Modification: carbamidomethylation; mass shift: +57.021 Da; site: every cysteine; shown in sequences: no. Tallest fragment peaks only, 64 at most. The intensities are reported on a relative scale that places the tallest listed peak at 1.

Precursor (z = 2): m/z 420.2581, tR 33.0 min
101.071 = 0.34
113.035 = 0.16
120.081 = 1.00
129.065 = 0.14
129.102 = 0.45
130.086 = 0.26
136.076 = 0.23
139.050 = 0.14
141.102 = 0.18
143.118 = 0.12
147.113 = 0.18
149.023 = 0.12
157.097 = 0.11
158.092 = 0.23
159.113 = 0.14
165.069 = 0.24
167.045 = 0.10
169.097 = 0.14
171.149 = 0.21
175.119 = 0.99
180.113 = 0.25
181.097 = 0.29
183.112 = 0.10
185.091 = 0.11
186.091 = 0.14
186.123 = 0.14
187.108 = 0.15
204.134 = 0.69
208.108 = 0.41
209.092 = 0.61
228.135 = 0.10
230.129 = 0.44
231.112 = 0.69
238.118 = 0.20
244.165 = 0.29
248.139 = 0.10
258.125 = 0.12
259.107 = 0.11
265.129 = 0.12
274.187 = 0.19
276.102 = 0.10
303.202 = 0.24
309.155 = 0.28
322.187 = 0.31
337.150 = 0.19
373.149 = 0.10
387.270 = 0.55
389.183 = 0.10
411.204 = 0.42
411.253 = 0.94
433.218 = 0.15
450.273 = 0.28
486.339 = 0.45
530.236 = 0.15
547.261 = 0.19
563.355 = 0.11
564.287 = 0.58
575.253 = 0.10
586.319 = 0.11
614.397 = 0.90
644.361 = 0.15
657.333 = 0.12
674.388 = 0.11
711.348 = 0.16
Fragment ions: y1 175.119 | y2 274.187 | y3 387.270 | y4 486.339 | y6 614.397 | y1-NH3 158.092 | b2-H2O 208.108 | b2-NH3 209.092 | b3-H2O 265.129 | b4-NH3 337.150 | a1 101.071 | precursor-H2O++ 411.253 | internal GAV 228.135
Best hit: QPGAVLVR - 0.99
Theoretical neutral mass: 838.5025 Da
Error: -1.0 ppm
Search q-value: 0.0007
Observed mass: 838.502 Da
Residues the ladder does not order: Q1-P2, G3-A4

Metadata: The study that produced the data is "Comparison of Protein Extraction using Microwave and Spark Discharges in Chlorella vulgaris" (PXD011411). Species of origin: Chlorella vulgaris. Recorded for this sample: material: whole cells; treatment: spark discharge; extract: pellet; time: directly processed. The peptides come from proteins digested with trypsin. MS/MS on Q Exactive, fragmentation by HCD.